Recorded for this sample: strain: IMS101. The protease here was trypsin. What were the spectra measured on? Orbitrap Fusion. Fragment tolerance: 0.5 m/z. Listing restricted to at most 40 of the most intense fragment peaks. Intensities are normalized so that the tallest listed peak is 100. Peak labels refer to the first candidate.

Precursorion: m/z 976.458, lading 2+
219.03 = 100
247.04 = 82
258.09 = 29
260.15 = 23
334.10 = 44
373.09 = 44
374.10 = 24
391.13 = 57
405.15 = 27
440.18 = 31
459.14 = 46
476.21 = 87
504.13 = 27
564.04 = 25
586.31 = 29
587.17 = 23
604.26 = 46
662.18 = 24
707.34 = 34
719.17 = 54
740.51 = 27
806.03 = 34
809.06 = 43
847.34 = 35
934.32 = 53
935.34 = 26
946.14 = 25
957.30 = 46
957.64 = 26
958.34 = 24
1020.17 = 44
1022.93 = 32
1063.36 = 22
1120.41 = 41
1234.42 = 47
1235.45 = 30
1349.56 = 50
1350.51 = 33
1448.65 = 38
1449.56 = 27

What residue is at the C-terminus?
Lysine, symbol K.

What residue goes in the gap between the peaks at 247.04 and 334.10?
Subtraction gives 87.06, which matches the residue mass of serine (S) (87.03).

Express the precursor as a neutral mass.
Mass (neutral) 1950.901 Da, computed as (m/z − 1.00728) × 2.

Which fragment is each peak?
260.15 → y2 +IK
476.21 → y4 +SE
604.26 → y5 +Q
719.17 → y6 +D
847.34 → y7 +Q
934.32 → y8 +S
1120.41 → y9 +W
1234.42 → y10 +N
1349.56 → y11 +D
1448.65 → y12 +V
247.04 → b2 +M[Oxidation]V
334.10 → b3 +S
391.13 → b4 +G
504.13 → b5 +I
373.09 → b4-H2O
219.03 → a2
586.31 → y5-H2O or b6-NH3
935.34 → y8 iso1
1235.45 → y10 iso1
1350.51 → y11 iso1
1449.56 → y12 iso1

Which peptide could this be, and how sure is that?
M[Oxidation]VSGIVDNWSQDQSEIK
Certainty: firm, 99%

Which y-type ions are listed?
y2, y4, y5, y6, y7, y8, y9, y10, y11 and y12.

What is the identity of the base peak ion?
Ion a2 is the peak at m/z 219.03: the first 2 residues (MV), charge 1+, minus CO.

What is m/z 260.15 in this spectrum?
Ion: y2. m/z: 260.15. Corresponds to the last 2 residues (IK), charge 1+.